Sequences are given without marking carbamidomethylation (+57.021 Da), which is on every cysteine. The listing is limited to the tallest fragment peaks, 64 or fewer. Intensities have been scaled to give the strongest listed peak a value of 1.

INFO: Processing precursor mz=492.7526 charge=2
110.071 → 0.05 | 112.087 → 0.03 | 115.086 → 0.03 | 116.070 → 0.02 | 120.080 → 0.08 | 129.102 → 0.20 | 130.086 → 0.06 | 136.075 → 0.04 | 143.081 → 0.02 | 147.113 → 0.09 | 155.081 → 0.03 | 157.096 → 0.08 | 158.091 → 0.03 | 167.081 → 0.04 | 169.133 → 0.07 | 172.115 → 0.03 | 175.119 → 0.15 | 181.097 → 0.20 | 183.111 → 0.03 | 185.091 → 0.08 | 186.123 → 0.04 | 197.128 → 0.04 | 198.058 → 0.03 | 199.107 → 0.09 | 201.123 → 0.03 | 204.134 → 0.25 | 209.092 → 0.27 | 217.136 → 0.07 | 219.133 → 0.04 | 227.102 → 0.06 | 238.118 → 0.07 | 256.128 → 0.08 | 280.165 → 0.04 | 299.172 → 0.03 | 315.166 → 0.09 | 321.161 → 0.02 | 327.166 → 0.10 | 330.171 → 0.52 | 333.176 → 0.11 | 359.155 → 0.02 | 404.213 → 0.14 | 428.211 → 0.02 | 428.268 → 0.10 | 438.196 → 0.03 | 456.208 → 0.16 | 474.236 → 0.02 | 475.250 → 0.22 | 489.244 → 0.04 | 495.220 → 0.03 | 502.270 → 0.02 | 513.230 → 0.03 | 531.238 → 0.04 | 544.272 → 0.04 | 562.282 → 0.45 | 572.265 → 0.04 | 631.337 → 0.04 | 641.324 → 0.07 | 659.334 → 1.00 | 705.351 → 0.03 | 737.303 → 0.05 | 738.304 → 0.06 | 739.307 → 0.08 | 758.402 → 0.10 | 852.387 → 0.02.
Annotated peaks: 147.113 -> y1 +K | 204.134 -> y2 +G | 333.176 -> y3 +E | 404.213 -> y4 +A | 475.250 -> y5 +A | 562.282 -> y6 +S | 659.334 -> y7 +P | 330.171 -> y7^2 | 758.402 -> y8 +V | 227.102 -> b2 +EP | 129.102 -> y1-H2O | 130.086 -> y1-NH3 | 186.123 -> y2-H2O | 315.166 -> y3-H2O | 544.272 -> y6-H2O | 641.324 -> y7-H2O | 209.092 -> b2-H2O | 199.107 -> a2 | 115.086 -> int AA-CO | 143.081 -> int AA | 157.096 -> int PS-CO | 167.081 -> int PS-H2O | 169.133 -> int PV-CO | 185.091 -> int PS | 197.128 -> int PV | 238.118 -> int PSA-H2O | 256.128 -> int PSA | 327.166 -> int PSAA | 359.155 -> int SAAE | 456.208 -> int PSAAE | 513.230 -> int PSAAEG
Sequence: EPVPSAAEGK
How sure: 0.99
Competing matches: nothing close
PTMs: none
Elemental formula: C42H69N11O16
Theoretical neutral mass: 983.4924 Da
Precursor error: -1.8 ppm
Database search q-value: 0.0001
Protein: Caveolae-associated protein 2 (Cavin2, Q63918)
Organism: Mus musculus
Measured neutral mass: 983.491 Da
Order not fixed by the main ion series: E1-P2

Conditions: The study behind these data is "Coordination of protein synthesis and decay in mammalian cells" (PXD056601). Sample origin: Mus musculus. Protease: trypsin. The instrument was Orbitrap Exploris 480, and the fragmentation method was HCD.